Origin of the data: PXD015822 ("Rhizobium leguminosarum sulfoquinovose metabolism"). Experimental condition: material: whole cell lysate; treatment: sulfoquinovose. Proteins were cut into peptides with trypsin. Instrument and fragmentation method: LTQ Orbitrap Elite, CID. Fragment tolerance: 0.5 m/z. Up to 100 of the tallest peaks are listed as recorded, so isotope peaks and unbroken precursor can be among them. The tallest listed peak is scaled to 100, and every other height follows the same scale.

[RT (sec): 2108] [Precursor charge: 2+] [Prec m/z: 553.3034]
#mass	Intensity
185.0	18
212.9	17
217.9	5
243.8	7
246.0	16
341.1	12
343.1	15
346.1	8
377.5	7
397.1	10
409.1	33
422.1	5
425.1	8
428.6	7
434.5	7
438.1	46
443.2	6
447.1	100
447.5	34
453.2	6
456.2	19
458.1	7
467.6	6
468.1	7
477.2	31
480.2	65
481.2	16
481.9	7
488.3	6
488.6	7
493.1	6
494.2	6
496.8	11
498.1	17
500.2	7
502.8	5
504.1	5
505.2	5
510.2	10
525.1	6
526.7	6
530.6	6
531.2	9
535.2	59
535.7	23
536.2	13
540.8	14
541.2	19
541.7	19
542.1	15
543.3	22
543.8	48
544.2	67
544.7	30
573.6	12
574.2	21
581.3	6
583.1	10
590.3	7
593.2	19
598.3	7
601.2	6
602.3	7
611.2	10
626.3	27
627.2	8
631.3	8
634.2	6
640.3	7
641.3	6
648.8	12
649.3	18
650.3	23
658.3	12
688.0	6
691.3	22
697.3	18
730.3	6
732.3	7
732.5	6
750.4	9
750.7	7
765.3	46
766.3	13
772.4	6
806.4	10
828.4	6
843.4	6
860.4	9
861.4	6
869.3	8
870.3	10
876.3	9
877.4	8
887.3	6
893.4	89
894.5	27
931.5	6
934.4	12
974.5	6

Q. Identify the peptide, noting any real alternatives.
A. LVQDGIAYAR, confident, 99%

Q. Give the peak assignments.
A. b3 at 341.1; y3 at 409.1; y8++ at 447.1; b4 at 456.2; y4 at 480.2; y4 iso1 at 481.2; y9++ at 496.8; prec-H2O++ at 544.2; y5 at 593.2; b6 at 626.3; b6 iso1 at 627.2; y6 at 650.3; b7 at 697.3; y7 at 765.3; y7 iso1 at 766.3; b8-NH3 at 843.4; b8 at 860.4; b8 iso1 at 861.4; y8 at 893.4; y8 iso1 at 894.5; b9 at 931.5; y9-H2O at 974.5

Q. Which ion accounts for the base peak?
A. The peak at m/z 447.1 belongs to y8++, i.e. the last 8 residues (QDGIAYAR), charge 2+.

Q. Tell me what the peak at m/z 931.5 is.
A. For m/z 931.5, the assignment is b9: the first 9 residues (LVQDGIAYA), charge 1+.

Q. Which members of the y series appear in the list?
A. y3, y4, y5, y6, y7, y8 and y9.

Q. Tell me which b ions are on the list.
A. b3, b4, b6, b7, b8 and b9.